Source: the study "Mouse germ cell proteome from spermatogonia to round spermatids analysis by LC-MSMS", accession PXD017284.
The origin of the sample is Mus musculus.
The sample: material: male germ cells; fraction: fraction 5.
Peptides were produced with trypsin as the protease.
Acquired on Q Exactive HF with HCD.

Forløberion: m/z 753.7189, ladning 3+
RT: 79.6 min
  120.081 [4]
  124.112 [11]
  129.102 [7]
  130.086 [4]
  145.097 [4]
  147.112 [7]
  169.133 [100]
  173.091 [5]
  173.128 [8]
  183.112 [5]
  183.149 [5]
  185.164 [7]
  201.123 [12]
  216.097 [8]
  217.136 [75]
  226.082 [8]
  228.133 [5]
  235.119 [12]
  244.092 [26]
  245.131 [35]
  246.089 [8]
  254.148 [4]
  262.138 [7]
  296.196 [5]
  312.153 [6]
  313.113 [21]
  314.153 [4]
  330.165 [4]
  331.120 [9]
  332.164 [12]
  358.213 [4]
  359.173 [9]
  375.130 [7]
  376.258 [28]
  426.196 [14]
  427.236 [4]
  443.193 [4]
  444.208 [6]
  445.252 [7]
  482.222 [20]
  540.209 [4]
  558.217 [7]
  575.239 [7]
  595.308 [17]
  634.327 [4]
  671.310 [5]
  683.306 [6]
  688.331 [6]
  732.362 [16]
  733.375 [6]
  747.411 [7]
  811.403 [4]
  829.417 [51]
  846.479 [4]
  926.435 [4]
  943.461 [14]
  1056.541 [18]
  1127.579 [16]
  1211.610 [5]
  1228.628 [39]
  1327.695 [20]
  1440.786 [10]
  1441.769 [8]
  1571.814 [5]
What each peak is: y1-H2O at 129.102; y1-NH3 at 130.086; internal TA-CO at 145.097; y1 at 147.112; internal TA at 173.091; internal SL-CO at 173.128; internal SL-H2O at 183.112; internal SL at 201.123; internal NE-CO at 216.097; a2 at 217.136; internal NE-H2O at 226.082; internal LN at 228.133; internal PH at 235.119; internal NE at 244.092; b2 at 245.131; internal MN at 246.089; y2 at 262.138; internal ESL-H2O at 312.153; internal SLM-H2O at 314.153; internal ESL at 330.165; internal SLM at 332.164; internal LML at 358.213; b3 at 359.173; internal MNE at 375.130; internal NESL at 444.208; y4 at 482.222; b5-NH3 at 558.217; y5 at 595.308; y17+++ at 634.327; b6-NH3 at 671.310; b6 at 688.331; y6 at 732.362; y7-H2O at 811.403; y7 at 829.417; y8-NH3 at 926.435; y8 at 943.461; y9 at 1056.541; y10 at 1127.579; y11-NH3 at 1211.610; y11 at 1228.628; y12 at 1327.695; y13 at 1440.786; y14 at 1571.814
Likeliest peptide: LMNESLMLVTALNPHIGYDK (almost certain)
Precursor mass error: -4.0 ppm
Intensity explained: 68%
Bonds covered: 15 of 19